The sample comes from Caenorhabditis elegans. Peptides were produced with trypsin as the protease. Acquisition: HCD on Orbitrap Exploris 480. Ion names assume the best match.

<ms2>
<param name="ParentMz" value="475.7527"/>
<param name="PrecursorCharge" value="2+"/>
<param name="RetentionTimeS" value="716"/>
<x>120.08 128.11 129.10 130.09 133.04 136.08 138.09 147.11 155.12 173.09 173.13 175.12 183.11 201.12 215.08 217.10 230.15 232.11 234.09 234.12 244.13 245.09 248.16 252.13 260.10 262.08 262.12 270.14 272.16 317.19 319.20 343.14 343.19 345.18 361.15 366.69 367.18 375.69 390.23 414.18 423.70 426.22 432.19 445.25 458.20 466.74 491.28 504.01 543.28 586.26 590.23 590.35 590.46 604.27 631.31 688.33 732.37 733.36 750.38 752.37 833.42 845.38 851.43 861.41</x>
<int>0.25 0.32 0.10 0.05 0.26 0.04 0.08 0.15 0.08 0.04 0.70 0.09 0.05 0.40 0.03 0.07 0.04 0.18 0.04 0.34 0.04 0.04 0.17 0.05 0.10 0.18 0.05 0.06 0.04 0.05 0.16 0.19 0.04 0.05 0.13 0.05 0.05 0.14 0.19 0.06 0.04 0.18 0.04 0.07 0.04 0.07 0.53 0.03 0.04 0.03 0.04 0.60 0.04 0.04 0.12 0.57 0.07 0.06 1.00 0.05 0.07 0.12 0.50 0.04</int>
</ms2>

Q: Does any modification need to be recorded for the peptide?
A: Yes (carbamidomethylation on C3).

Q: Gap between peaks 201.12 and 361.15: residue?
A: Observed 160.03, residue mass 160.03, matched to cysteine (C) with carbamidomethylation.

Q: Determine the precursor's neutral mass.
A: The calculation (m/z − 1.00728) × 2 returns 949.491 Da.

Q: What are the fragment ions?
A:
y(1)	147.11
y(2)	248.16
y(3)	319.20
y(4)	390.23
y(5)	491.28
y(6)	590.35
y(7)	750.38
y(7)^2	375.69
y(8)	851.43
y(8)^2	426.22
b(2)	201.12
b(3)	361.15
y(1)-H2O	129.10
y(1)-NH3	130.09
y(2)-H2O	230.15
y(7)-H2O	732.37
y(7)-H2O^2	366.69
y(7)-NH3^2	367.18
y(8)-H2O	833.42
b(2)-H2O	183.11
b(3)-H2O	343.14
a(2)	173.13
p-H2O^2	466.74
int TA	173.09
int C(+57.02)V-CO	232.11
int TAA	244.13
int C(+57.02)V	260.10
int TC(+57.02)	262.08
int VTAA	343.19
int TAAT	345.18
int C(+57.02)VTA	432.19
imm. C(cam)	133.04

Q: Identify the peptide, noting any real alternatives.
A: VTC(+57.02)VTAATK
Conf.: very high

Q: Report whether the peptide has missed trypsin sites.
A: None were missed.